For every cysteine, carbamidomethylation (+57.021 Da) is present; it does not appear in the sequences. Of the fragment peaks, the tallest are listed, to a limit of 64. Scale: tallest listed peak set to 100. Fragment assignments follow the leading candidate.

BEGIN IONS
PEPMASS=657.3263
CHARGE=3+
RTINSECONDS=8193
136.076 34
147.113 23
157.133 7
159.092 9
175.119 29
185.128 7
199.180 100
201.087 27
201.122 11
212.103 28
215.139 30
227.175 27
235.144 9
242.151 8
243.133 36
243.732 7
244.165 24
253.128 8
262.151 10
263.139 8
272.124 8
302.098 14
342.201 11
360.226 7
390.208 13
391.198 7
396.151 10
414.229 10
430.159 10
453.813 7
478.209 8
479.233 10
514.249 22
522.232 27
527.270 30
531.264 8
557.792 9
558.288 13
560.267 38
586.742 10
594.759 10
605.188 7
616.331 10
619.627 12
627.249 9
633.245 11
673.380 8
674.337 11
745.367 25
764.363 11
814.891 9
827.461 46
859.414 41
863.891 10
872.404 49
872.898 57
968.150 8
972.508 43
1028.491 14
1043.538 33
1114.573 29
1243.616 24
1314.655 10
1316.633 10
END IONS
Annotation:
157.133 internal-AI-CO
175.119 y1
185.128 internal-AI
199.180 a2
201.087 internal-AE
227.175 b2
262.151 y2
272.124 internal-AEA
302.098 internal-N(+0.98)GE
342.201 b3
390.208 y3
430.159 internal-N(+0.98)GEQ
527.270 y4
557.792 y10^2
674.337 y5
745.367 y6
814.891 y15^2
859.414 y7
863.891 y16-NH3^2
872.404 y16^2
872.898 y16^2+i
972.508 y8
1043.538 y9
1114.573 y10
1243.616 y11
1314.655 y12
Rank 1: LLN(+0.98)GEQAEAAINAFHQSR 99%
Modifications: deamidation on N3
Formula: C84H132N26O29
Theoretical neutral mass: 1968.9654 Da
Bond coverage: 14 of 17
Organism: Homo sapiens
Precursor neutral mass: 1968.957 Da
Order taken from the database: G4-Q6

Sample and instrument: The sample was obtained from Homo sapiens. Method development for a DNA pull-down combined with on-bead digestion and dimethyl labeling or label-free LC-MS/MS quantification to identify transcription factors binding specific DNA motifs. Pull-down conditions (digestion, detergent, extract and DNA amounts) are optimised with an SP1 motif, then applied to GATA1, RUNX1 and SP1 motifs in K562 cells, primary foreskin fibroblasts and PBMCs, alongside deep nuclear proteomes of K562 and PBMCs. Experimental condition: strain: K562; treatment: none (nuclear proteome); extract: nuclear extract, FASP digest; method: label-free, SAX fractionation; fraction: SAX pH 6. Precursor fragmentation: HCD.